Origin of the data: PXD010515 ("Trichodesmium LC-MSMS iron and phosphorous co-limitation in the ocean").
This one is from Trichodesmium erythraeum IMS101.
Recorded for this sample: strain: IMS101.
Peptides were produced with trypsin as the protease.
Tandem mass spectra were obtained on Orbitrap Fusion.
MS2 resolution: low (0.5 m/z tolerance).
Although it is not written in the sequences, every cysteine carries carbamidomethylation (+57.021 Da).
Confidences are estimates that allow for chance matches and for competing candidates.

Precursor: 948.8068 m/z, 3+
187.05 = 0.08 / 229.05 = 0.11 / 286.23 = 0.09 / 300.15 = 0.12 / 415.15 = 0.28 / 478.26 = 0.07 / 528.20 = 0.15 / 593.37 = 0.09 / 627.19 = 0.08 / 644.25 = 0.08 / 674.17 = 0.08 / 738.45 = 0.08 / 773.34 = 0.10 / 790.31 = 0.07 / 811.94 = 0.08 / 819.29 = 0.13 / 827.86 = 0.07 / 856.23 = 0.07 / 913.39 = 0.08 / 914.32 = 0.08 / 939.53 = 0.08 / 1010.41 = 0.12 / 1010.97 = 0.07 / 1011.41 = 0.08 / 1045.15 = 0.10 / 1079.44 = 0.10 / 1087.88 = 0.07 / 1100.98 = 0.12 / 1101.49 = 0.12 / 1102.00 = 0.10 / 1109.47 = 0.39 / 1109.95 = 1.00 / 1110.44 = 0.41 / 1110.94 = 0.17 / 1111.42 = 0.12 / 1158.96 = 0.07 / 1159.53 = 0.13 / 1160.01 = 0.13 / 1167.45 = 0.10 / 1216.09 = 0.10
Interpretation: DLGELVPTPTNETGNN[+0.9840]VGLLTDDRFR 0.30; DLGELVPTPTNETGN[+0.9840]NVGLLTDDRFR 0.25; DLGELVPTPTN[+0.9840]ETGNNVGLLTDDRFR 0.25
Precursor neutral mass: 2843.399 Da
Assignments (top candidate): 478.26 y3, 593.37 y4, 790.31 y14++, 1010.41 y18++, 674.17 y18+++, 1109.95 y20++, 1159.53 y21++, 773.34 y21+++, 1216.09 y22++, 229.05 b2, 286.23 b3, 415.15 b4, 528.20 b5, 627.19 b6, 827.86 b16++, 1100.98 y20-NH3++ or y20-H2O++